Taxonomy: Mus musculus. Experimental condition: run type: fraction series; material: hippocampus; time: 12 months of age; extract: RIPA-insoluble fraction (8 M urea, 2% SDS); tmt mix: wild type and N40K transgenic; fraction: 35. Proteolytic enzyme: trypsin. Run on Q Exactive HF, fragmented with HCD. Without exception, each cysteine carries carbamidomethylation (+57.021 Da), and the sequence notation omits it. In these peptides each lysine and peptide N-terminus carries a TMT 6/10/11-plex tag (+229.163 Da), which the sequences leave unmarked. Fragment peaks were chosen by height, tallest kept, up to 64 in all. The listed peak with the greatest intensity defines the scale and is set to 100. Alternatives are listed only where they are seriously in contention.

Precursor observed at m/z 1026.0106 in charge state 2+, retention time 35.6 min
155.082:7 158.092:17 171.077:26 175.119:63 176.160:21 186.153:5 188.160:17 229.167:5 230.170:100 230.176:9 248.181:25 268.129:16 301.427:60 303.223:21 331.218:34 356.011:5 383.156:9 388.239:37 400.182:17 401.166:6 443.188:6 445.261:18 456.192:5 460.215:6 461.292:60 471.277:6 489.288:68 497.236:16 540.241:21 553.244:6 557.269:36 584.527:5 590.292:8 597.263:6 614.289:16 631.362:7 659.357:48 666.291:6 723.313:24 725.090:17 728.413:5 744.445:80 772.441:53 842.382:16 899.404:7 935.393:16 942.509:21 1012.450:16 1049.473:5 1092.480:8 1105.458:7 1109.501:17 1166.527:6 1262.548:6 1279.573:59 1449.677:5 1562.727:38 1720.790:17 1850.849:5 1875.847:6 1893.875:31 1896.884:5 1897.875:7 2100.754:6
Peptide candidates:
1. TGTP[+15.9949]GLP[+15.9949]GPP[+15.9949]GPMGPP[+15.9949]GDR - favoured
Marked peaks:
155.082 7 GP internal
158.092 17 y1-NH3
171.077 26 P[+15.9949]G internal
175.119 63 y1
176.160 21 ?
186.153 5 ?
188.160 17 ?
229.167 5 ?
230.170 100 whole tag
230.176 9 ?
248.181 25 ?
268.129 16 P[+15.9949]GP internal
301.427 60 ?
303.223 21 a1
331.218 34 b1
356.011 5 ?
383.156 9 PP[+15.9949]GD internal
388.239 37 b2
400.182 17 ?
401.166 6 ?
443.188 6 y4-NH3
445.261 18 ?
456.192 5 P[+15.9949]GPMG internal
460.215 6 y4
461.292 60 a3
471.277 6 b3-H2O
489.288 68 b3
497.236 16 ?
540.241 21 y5-NH3
553.244 6 PP[+15.9949]GPMG internal
557.269 36 y5
584.527 5 ?
590.292 8 ?
597.263 6 y6-NH3
614.289 16 y6
631.362 7 a5
659.357 48 b5
666.291 6 ?
723.313 24 ?
725.090 17 ?
728.413 5 ?
744.445 80 a6
772.441 53 b6
842.382 16 y8
899.404 7 y9
935.393 16 ?
942.509 21 b8
1012.450 16 y10
1049.473 5 ?
1092.480 8 y11-NH3
1105.458 7 ?
1109.501 17 y11
1166.527 6 y12
1262.548 6 y13-NH3
1279.573 59 y13
1449.677 5 y15
1562.727 38 y16
1720.790 17 y18
1850.849 5 ?
1875.847 6 ?
1893.875 31 ?
1896.884 5 ?
1897.875 7 ?
2100.754 6 ?